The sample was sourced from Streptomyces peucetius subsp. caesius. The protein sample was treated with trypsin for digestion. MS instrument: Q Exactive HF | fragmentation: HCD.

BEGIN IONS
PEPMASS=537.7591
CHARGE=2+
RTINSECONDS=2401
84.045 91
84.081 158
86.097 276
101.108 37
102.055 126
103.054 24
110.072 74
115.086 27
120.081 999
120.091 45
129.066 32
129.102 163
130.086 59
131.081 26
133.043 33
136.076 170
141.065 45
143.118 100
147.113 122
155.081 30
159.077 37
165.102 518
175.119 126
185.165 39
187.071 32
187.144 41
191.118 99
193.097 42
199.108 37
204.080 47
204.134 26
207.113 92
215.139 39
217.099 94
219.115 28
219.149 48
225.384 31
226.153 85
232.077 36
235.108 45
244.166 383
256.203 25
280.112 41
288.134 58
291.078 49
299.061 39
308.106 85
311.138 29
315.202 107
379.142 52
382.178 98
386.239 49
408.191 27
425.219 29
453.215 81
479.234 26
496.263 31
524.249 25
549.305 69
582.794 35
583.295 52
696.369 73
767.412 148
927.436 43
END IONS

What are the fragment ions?
immonium K-NH3 84.081
immonium K 101.108
immonium F 120.081
y1-H2O 129.102
y1-NH3 130.086
immonium C(cam) 133.043
immonium Y 136.076
y1 147.113
internal C[Carbamidomethyl]A-CO 204.080
internal YA-CO 207.113
y2-H2O 226.153
internal C[Carbamidomethyl]A 232.077
internal YA 235.108
y2 244.166
a2 280.112
b2 308.106
internal FY 311.138
y3 315.202
b3 379.142
internal AFY 382.178
y4 386.239
internal AFYA 453.215
y5 549.305
y6 696.369
y7 767.412
y8 927.436

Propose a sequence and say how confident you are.
FC[Carbamidomethyl]AFYAAPK - near certain, 99%

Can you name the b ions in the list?
b2 and b3.

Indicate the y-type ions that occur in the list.
y1, y2, y3, y4, y5, y6, y7 and y8.